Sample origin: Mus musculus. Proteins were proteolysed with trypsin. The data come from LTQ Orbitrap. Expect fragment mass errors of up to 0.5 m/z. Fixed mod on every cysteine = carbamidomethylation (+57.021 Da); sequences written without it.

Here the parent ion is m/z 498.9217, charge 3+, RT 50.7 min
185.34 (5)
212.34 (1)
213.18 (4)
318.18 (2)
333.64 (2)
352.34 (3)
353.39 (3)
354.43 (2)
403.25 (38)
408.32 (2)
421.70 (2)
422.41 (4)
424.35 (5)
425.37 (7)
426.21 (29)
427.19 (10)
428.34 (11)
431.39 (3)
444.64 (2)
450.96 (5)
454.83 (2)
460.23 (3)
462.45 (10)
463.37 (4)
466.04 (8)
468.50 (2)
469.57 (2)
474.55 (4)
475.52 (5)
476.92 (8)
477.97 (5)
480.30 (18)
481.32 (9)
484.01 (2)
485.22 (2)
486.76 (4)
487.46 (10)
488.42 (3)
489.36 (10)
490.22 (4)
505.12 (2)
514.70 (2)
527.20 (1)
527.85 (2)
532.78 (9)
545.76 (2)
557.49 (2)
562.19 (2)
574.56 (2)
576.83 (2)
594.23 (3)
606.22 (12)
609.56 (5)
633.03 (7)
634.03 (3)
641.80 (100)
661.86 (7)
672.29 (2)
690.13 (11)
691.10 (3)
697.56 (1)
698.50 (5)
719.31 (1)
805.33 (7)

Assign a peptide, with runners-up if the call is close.
VLAM[Oxidation]SGDPNYLHR[Label:13C(6)]
Match confidence: 0.99
Could also be: none in contention

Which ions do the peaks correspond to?
y(4) at 594.23, y(6) at 805.33, y(6) 2+ at 403.25, y(8) 2+ at 489.36, y(10) 2+ at 606.22, y(11) 2+ at 641.80, y(11) 3+ at 428.34, y(12) 2+ at 698.50, b(2) at 213.18, y(8)-H2O 2+ at 480.30, y(9) 2+ or b(10) 2+ at 532.78, b(7) or y(12)-NH3 2+ at 690.13

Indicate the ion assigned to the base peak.
The annotation at m/z 641.80 is y(11) 2+, which stands for the last 11 residues (AMSGDPNYLHR), charge 2+.

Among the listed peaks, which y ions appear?
y4, y6, y8, y10, y11 and y12.

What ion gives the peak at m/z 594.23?
That's y(4) at m/z 594.23, in other words the last 4 residues (YLHR), charge 1+.

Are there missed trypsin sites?
No, none.